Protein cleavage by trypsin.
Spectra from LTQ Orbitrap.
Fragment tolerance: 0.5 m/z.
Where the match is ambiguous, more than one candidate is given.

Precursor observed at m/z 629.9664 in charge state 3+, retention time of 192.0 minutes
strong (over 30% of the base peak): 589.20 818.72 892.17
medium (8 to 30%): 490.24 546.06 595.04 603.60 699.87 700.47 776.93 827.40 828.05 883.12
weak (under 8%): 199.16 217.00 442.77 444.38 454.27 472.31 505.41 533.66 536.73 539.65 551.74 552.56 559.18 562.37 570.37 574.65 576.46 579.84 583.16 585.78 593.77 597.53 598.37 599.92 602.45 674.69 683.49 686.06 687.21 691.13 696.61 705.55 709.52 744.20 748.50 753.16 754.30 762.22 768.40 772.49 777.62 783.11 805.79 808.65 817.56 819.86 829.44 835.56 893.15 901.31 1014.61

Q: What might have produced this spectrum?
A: AFELHGVFLHSC(cam)PGTES 0.99

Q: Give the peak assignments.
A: 490.24 = y5; 598.37 = b5; 576.46 = b10++; 699.87 = b12++; 776.93 = b14++; 827.40 = b15++; 892.17 = b16++; 595.04 = b16+++; 472.31 = y5-H2O; 705.55 = y13-H2O++; 818.72 = b15-H2O++; 546.06 = b15-H2O+++; 883.12 = b16-H2O++; 589.20 = b16-H2O+++

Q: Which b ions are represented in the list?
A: b5, b10, b12, b14, b15 and b16.

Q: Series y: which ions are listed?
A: y5.